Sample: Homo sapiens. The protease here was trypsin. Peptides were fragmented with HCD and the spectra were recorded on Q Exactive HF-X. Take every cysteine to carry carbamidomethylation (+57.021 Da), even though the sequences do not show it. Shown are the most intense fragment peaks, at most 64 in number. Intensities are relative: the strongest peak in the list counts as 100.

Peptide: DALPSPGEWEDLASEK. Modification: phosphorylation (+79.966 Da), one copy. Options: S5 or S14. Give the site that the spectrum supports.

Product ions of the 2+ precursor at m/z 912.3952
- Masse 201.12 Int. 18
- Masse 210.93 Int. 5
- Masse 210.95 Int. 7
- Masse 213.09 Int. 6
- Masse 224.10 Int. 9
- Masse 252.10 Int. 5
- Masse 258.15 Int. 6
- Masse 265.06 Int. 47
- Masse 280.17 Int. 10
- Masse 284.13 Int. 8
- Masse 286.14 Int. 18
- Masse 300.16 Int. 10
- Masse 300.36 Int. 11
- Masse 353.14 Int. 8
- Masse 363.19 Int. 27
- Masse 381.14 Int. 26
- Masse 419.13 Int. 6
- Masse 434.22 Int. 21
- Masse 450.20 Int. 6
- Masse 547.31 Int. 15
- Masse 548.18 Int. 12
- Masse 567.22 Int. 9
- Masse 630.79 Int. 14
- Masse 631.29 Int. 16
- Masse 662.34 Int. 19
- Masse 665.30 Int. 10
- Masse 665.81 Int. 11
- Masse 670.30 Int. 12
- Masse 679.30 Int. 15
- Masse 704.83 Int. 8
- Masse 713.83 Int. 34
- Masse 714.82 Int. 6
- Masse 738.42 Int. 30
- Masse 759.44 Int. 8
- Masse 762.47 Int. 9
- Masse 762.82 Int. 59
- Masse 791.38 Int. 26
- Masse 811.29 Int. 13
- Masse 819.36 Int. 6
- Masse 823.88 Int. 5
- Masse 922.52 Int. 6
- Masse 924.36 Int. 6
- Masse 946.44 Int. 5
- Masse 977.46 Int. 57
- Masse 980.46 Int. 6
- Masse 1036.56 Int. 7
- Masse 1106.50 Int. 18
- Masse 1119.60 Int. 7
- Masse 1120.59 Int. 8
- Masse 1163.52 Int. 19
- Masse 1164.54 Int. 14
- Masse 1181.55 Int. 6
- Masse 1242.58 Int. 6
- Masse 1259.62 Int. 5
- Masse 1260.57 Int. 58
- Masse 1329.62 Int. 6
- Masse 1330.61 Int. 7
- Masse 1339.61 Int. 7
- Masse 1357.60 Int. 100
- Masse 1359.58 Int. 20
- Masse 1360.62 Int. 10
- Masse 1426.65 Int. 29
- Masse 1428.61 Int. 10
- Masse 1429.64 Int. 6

y3+ at 363.19, y8+ at 977.46 and y11+ at 1260.57: consistent with S5, not with S14. The site is S5, that is, DALPS[+79.9663]PGEWEDLASEK.

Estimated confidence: 99%
Identified fragments:
y3+	363.19
y4+	434.22
y5+	547.31
y6+	662.34
y7+	791.38
y8+	977.46
y9+	1106.50
y10+	1163.52
y11+	1260.57
y11++	630.79
y13++	762.82
y14++	819.36
b3+	300.16
y2-H2O+	258.15
y11-H2O+	1242.58
y12-H3PO4+	1329.62
y12-H3PO4++	665.30
y13-H3PO4+	1426.65
y13-H3PO4++	713.83
internal PS[+79.9663]	265.06
internal PGE	284.13
internal PS[+79.9663]PG	419.13
internal PS[+79.9663]PGE	548.18
y11++ 13C	631.29
y12-H3PO4++ 13C	665.81
y12-H3PO4+ 13C	1330.61